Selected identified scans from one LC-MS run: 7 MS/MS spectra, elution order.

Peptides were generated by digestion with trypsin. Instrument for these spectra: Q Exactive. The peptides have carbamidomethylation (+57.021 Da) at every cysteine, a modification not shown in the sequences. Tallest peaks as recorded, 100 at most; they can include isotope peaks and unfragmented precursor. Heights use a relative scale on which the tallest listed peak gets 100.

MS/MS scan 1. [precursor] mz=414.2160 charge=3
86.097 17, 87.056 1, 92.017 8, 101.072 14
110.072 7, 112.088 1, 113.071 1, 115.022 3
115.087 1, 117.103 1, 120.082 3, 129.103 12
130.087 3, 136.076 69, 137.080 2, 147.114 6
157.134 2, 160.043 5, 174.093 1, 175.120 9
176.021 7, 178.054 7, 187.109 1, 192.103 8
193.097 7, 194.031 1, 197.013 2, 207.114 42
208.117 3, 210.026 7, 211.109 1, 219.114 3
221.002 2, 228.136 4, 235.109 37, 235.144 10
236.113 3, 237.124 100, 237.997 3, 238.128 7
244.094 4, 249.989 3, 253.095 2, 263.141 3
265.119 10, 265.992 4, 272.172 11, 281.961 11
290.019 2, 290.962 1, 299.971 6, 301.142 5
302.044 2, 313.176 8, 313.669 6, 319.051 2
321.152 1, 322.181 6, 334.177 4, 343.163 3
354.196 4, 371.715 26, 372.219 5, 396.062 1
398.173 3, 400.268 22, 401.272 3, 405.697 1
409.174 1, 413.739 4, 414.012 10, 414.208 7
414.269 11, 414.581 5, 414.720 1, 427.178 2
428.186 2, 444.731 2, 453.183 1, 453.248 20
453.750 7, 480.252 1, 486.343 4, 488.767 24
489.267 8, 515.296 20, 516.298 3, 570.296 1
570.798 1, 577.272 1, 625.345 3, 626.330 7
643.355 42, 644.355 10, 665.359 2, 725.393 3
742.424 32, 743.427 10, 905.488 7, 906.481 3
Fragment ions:
175.120,y1
272.172,y2
400.268,y3
515.296,y4
643.355,y5
322.181,y5²⁺
742.424,y6
371.715,y6²⁺
905.488,y7
453.248,y7²⁺
488.767,y8²⁺
570.296,y9²⁺
265.119,b2
625.345,y5-H2O
626.330,y5-NH3
313.176,y5-H2O²⁺
313.669,y5-NH3²⁺
725.393,y6-NH3
444.731,y7-NH3²⁺
480.252,y8-NH3²⁺
237.124,a2
207.114,internal YA-CO
228.136,internal VQ
235.109,internal YA
235.144,internal YV-CO
244.094,internal QD
263.141,internal YV
334.177,internal AYV
343.163,internal VQD
398.173,internal YAY
101.072,immonium Q
112.088,immonium R-NH3
136.076,immonium Y
137.080,immonium Y M+1
208.117,internal YA-CO M+1
236.113,internal YA M+1
238.128,a2 M+1
372.219,y6²⁺ M+1
401.272,y3 M+1
453.750,y7²⁺ M+1
489.267,y8²⁺ M+1
516.298,y4 M+1
570.798,y9²⁺ M+1
644.355,y5 M+1
743.427,y6 M+1
Potential peptides:
  TYAYVQDKPR 99%
Elemental formula: C56H85N15O17

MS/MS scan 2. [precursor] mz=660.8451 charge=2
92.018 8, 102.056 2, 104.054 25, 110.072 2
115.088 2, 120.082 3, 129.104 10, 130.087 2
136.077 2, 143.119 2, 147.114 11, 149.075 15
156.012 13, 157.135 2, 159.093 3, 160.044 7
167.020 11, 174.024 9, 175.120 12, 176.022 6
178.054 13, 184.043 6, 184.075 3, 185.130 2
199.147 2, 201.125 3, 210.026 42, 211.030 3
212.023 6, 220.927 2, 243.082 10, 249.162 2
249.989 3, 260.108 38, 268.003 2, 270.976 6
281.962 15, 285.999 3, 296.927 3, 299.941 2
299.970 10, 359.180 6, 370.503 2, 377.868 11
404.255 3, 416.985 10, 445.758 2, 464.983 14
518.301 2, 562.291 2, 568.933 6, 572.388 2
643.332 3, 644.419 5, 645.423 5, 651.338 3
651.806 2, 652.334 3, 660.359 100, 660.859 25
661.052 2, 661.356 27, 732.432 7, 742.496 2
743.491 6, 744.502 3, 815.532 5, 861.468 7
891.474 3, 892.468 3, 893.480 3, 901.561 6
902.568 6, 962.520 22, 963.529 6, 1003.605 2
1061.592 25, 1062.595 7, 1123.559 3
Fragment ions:
147.114,y1
404.255,y4
518.301,y5
732.432,y7
861.468,y8
962.520,y9
1061.592,y10
260.108,b2
359.180,b3
129.104,y1-H2O
130.087,y1-NH3
243.082,b2-NH3
652.334,prec-NH3²⁺
102.056,immonium E
104.054,immonium M
963.529,y9 M+1
1062.595,y10 M+1
Potential peptides:
  MQVTETLNSGLK 99%
Elemental formula: C55H97N15O20S

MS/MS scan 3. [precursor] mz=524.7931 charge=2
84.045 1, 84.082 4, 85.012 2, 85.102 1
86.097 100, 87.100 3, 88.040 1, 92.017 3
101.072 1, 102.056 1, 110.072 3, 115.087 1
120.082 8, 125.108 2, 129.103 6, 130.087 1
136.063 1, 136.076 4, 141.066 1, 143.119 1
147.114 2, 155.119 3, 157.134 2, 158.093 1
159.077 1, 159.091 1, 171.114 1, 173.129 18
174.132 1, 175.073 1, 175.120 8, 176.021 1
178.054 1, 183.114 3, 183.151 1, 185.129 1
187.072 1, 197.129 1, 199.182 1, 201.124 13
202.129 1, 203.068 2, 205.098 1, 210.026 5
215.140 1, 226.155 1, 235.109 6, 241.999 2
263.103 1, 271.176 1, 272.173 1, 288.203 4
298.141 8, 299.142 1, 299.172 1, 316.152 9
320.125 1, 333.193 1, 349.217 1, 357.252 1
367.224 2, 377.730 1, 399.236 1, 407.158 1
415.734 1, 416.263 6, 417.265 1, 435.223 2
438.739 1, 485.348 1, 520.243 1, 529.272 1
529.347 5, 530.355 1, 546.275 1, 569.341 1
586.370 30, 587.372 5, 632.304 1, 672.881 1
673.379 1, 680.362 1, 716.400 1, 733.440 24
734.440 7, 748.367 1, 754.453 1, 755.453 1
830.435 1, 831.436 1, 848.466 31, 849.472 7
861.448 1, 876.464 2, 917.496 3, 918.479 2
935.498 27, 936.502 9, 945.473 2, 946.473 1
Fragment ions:
175.120,y1
288.203,y2
416.263,y3
529.347,y4
586.370,y5
733.440,y6
367.224,y6²⁺
848.466,y7
935.498,y8
201.124,b2
316.152,b3
520.243,b5
158.093,y1-NH3
271.176,y2-NH3
399.236,y3-NH3
569.341,y5-NH3
831.436,y7-NH3
415.734,y7-H2O²⁺
917.496,y8-H2O
918.479,y8-NH3
183.114,b2-H2O
298.141,b3-H2O
173.129,a2
143.119,internal GL-CO
171.114,internal GL
175.073,internal SD-CO
203.068,internal SD
205.098,internal FG
235.109,internal DF-CO
263.103,internal DF
299.172,internal GLQ
320.125,internal DFG
407.158,internal SDFG
84.045,immonium Q-NH3
86.097,immonium L/I
88.040,immonium D
101.072,immonium Q
120.082,immonium F
87.100,immonium L/I M+1
174.132,a2 M+1
202.129,b2 M+1
299.142,b3-H2O M+1
417.265,y3 M+1
530.355,y4 M+1
587.372,y5 M+1
734.440,y6 M+1
849.472,y7 M+1
936.502,y8 M+1
Potential peptides:
  LSDFGLQLR 99%
Elemental formula: C47H77N13O14

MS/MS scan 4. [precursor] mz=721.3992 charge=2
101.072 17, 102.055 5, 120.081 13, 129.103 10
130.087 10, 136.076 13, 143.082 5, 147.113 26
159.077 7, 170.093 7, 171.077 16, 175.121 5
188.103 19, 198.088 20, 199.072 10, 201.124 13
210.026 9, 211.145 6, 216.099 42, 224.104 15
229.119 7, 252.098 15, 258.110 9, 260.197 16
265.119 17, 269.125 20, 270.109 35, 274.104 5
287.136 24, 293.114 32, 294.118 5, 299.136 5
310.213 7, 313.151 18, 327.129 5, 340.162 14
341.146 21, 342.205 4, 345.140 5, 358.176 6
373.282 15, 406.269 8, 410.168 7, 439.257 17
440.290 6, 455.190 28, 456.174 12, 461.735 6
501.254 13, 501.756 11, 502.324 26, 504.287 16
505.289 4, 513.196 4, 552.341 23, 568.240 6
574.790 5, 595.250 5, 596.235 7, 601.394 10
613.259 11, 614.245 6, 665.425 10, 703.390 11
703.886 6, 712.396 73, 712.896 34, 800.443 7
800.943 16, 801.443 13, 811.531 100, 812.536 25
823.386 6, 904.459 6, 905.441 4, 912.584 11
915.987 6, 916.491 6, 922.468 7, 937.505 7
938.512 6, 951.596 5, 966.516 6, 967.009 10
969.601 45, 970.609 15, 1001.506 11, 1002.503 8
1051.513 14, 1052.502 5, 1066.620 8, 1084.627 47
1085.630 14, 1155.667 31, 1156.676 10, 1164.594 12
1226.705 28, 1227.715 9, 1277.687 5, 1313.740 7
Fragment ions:
147.113,y1
260.197,y2
373.282,y3
502.324,y4
601.394,y5
811.531,y7
406.269,y7²⁺
912.584,y8
969.601,y9
1084.627,y10
1155.667,y11
1226.705,y12
1313.740,y13
216.099,b2
287.136,b3
358.176,b4
129.103,y1-H2O
130.087,y1-NH3
951.596,y9-H2O
1066.620,y10-H2O
198.088,b2-H2O
199.072,b2-NH3
269.125,b3-H2O
270.109,b3-NH3
340.162,b4-H2O
341.146,b4-NH3
455.190,b5-H2O
456.174,b5-NH3
513.196,b6-NH3
613.259,b7-H2O
614.245,b7-NH3
922.468,b10-H2O
1051.513,b11-H2O
1052.502,b11-NH3
1164.594,b12-H2O
1277.687,b13-H2O
101.072,a1
188.103,a2
712.396,prec-H2O²⁺
143.082,internal AA
159.077,internal SA
201.124,internal VE-CO
211.145,internal PL
229.119,internal VE
258.110,internal AAD
274.104,internal DGT
310.213,internal PLV
342.205,internal LVE
345.140,internal SAAD
439.257,internal PLVE
552.341,internal PLVEL
665.425,internal PLVELI
102.055,immonium E
712.896,prec-H2O²⁺ M+1
812.536,y7 M+1
970.609,y9 M+1
1085.630,y10 M+1
1156.676,y11 M+1
1227.715,y12 M+1
Potential peptides:
  QSAADGTPLVELIK 99%
Elemental formula: C63H108N16O22

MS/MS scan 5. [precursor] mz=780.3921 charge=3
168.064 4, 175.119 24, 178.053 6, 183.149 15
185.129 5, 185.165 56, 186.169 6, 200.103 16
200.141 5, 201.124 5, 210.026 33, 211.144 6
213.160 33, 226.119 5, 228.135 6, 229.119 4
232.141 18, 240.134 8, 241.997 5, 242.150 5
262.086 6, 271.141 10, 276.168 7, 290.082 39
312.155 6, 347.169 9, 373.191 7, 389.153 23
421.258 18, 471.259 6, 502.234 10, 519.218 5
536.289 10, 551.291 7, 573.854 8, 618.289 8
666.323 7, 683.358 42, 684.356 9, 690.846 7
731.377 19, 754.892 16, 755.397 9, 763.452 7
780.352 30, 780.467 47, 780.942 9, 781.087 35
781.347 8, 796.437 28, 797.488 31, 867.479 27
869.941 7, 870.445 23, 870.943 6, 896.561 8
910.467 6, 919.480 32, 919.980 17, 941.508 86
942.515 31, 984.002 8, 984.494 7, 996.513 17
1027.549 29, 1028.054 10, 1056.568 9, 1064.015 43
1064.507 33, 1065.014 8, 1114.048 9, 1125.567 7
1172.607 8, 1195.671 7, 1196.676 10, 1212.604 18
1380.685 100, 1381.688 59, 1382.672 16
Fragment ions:
175.119,y1
421.258,y3
536.289,y4
683.358,y5
796.437,y6
867.479,y7
996.513,y8
1125.567,y9
1212.604,y10
1380.685,y12
690.846,y12²⁺
754.892,y13²⁺
869.941,y15²⁺
919.480,y16²⁺
984.002,y17²⁺
1064.015,y18²⁺
213.160,b2
373.191,b3
502.234,b4
666.323,y5-NH3
910.467,y16-H2O²⁺
185.165,a2
185.129,internal AL
201.124,internal VT
229.119,internal EV
262.086,internal CE-CO
290.082,internal CE
389.153,internal VCE
186.169,a2 M+1
684.356,y5 M+1
755.397,y13²⁺ M+1
919.980,y16²⁺ M+1
1064.507,y18²⁺ M+1
1065.014,y18²⁺ M+2
1381.688,y12 M+1
Potential peptides:
  IVCEVTEKPASEEALFDFVR 99%
Elemental formula: C104H163N25O34S

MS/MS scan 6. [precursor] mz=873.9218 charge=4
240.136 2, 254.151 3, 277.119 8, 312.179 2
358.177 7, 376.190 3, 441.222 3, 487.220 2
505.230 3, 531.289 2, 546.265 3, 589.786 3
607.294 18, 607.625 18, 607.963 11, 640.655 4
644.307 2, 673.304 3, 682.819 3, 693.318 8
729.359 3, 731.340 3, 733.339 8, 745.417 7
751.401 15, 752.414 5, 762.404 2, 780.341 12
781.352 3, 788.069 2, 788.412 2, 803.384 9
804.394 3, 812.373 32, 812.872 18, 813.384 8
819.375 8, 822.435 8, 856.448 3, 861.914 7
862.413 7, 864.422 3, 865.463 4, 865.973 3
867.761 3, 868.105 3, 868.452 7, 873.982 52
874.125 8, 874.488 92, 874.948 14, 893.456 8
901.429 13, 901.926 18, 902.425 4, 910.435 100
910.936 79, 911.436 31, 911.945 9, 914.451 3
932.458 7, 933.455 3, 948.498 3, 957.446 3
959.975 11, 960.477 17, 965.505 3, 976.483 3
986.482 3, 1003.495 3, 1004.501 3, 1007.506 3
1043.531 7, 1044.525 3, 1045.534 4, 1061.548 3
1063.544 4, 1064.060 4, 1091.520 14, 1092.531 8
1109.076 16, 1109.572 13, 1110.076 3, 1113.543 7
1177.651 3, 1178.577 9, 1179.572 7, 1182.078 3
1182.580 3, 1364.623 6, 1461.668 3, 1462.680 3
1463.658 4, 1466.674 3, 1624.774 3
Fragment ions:
312.179,y2
441.222,y3
693.318,y5
780.341,y6
1091.520,y9
546.265,y9²⁺
1178.577,y10
589.786,y10²⁺
1364.623,y12
682.819,y12²⁺
733.339,y13²⁺
812.373,y15²⁺
861.914,y16²⁺
910.435,y17²⁺
607.294,y17³⁺
959.975,y18²⁺
277.119,b2
376.190,b3
505.230,b4
819.375,b6
932.458,b7
1003.495,b8
1461.668,b13
803.384,y15-H2O²⁺
901.429,y17-H2O²⁺
901.926,y17-NH3²⁺
1007.506,y19-H2O²⁺
358.177,b3-H2O
487.220,b4-H2O
673.304,b5-H2O
914.451,b7-H2O
986.482,b8-NH3
254.151,internal PVG
607.625,y17³⁺ M+1
607.963,y17³⁺ M+2
812.872,y15²⁺ M+1
862.413,y16²⁺ M+1
902.425,y17-NH3²⁺ M+1
910.936,y17²⁺ M+1
911.436,y17²⁺ M+2
911.945,y17²⁺ M+3
933.455,b7 M+1
960.477,y18²⁺ M+1
1004.501,b8 M+1
1092.531,y9 M+1
1179.572,y10 M+1
1462.680,b13 M+1
Potential peptides:
  EFVEWQIAEGTNGLVPVGTTGESPTLSHDEHR 99%
Elemental formula: C152H230N42O53

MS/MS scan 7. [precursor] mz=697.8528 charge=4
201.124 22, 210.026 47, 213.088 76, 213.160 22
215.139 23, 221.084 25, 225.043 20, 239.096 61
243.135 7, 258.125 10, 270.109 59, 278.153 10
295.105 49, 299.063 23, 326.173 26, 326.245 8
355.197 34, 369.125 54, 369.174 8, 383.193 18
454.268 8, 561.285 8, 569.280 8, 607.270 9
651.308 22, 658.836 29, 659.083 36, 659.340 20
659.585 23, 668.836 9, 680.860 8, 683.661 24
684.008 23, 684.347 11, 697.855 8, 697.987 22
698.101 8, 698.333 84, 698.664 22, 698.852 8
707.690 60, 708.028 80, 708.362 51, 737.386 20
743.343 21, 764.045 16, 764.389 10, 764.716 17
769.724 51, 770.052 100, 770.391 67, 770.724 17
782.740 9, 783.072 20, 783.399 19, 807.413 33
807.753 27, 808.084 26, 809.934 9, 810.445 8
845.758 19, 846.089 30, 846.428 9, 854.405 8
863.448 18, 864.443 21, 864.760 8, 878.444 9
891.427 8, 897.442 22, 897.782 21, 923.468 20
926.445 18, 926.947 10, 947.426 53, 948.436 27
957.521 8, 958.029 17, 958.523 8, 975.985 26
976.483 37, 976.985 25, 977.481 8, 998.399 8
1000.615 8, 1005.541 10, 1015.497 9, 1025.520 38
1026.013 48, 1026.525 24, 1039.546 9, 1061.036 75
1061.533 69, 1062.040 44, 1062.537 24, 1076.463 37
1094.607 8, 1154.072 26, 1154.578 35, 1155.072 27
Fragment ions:
278.153,y2
743.343,y7
947.426,y9
1076.463,y10
607.270,y11²⁺
926.445,y17²⁺
975.985,y18²⁺
1025.520,y19²⁺
684.008,y19³⁺
1061.036,y20²⁺
707.690,y20³⁺
1154.072,y21²⁺
769.724,y21³⁺
807.413,y22³⁺
845.758,y23³⁺
658.836,y24⁴⁺
369.174,b4
697.855,prec⁴⁺
270.109,internal GPD
326.173,internal PDL
383.193,internal GPDL
659.083,y24⁴⁺ M+1
684.347,y19³⁺ M+1
698.101,prec⁴⁺ M+1
708.028,y20³⁺ M+1
708.362,y20³⁺ M+2
770.052,y21³⁺ M+1
770.391,y21³⁺ M+2
770.724,y21³⁺ M+3
807.753,y22³⁺ M+1
808.084,y22³⁺ M+2
846.089,y23³⁺ M+1
846.428,y23³⁺ M+2
926.947,y17²⁺ M+1
948.436,y9 M+1
976.483,y18²⁺ M+1
976.985,y18²⁺ M+2
977.481,y18²⁺ M+3
1026.013,y19²⁺ M+1
1061.533,y20²⁺ M+1
1062.040,y20²⁺ M+2
1062.537,y20²⁺ M+3
1154.578,y21²⁺ M+1
1155.072,y21²⁺ M+2
Potential peptides:
  VGPDLWAVVNRPIASHEGFSYSGAMK 99%
Elemental formula: C126H190N34O36S